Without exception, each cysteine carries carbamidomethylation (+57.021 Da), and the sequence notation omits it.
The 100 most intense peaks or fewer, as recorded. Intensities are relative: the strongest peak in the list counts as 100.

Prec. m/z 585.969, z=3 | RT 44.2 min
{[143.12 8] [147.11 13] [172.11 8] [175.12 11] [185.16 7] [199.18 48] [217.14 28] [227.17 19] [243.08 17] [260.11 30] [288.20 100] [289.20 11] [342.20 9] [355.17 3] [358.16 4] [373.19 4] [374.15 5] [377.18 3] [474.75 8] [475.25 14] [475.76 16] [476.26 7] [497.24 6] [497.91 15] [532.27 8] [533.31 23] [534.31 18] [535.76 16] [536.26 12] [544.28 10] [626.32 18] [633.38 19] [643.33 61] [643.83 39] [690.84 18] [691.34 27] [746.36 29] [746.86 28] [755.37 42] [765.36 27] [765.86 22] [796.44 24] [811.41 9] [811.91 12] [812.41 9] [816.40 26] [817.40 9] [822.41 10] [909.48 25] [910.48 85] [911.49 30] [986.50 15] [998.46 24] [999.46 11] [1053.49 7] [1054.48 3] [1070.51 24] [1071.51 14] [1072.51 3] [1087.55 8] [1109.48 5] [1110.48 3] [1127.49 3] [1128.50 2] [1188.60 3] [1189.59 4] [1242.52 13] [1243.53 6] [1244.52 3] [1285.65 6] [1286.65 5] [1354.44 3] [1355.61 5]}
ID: ILDEPTTGLHFEDIR
ID confidence: 99%
Chemical formula: C78H122N20O26
Intensity explained: 39%
Cleavages seen: 10 of 14
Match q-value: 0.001
Protein: UvrABC system protein A (uvrA, A0QYW4)
Location: 865-879
Neutral mass: 1754.885 Da
Termini: one end was not made by the enzyme
Order taken from the database: G8-L9, H10-F11, E12-D13
Assigned peaks:
175.12,y1+
199.18,a2+
227.17,b2+
288.20,y2+
289.20,y2+ 13C
342.20,b3+
358.16,int LDE
532.27,y4+
535.76,y9-NH3++
536.26,y9-NH3++ 13C
544.28,y9++
643.33,y11++
643.83,y11++ 13C
765.36,y13++
765.86,y13++ 13C
816.40,y6+
817.40,y6+ 13C
986.50,y8+
1087.55,y9+
1188.60,y10+
1189.59,y10+ 13C
1285.65,y11+
1286.65,y11+ 13C

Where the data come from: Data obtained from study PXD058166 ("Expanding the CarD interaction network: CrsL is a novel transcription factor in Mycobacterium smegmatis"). The sample was obtained from Mycolicibacterium smegmatis. The enzyme used for digestion was trypsin. Recorded with HCD fragmentation (instrument: Orbitrap Fusion Lumos).